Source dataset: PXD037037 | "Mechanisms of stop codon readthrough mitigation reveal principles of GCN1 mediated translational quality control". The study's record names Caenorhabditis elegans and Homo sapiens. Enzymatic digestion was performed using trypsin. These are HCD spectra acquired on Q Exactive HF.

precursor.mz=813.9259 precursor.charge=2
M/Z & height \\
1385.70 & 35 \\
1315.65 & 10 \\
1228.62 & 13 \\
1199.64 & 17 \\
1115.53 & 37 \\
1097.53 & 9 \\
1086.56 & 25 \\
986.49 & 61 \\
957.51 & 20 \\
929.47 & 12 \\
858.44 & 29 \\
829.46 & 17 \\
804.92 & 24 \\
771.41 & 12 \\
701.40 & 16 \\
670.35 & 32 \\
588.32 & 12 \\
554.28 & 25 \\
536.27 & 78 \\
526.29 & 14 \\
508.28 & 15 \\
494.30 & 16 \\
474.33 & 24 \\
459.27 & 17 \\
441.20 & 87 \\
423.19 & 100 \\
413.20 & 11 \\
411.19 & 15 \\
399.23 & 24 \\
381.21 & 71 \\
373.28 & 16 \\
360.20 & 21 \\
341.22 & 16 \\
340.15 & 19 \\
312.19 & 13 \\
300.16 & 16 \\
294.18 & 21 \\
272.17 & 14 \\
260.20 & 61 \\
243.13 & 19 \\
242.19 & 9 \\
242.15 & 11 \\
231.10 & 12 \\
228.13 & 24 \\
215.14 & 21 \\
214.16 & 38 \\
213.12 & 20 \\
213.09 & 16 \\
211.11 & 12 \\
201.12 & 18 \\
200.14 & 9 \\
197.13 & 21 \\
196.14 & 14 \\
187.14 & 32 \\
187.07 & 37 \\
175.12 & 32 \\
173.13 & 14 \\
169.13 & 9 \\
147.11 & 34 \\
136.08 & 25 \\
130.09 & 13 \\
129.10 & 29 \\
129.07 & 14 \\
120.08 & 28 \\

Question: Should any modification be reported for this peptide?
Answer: None.

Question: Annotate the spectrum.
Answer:
175.12  y1+
360.20  y3+
459.27  y4+
588.32  y5+
701.40  y6+
829.46  y7+
957.51  y8+
1086.56  y9+
1199.64  y10+
1385.70  y12+
242.15  b2+
411.19  b4-NH3+
214.16  a2+
804.92  p-H2O++
300.16  int IGE

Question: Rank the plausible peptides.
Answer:
1. QIGELEQQLEVANR: secure, 99%

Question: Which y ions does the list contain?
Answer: y1, y3, y4, y5, y6, y7, y8, y9, y10 and y12.

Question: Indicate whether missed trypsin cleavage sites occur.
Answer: The peptide contains none.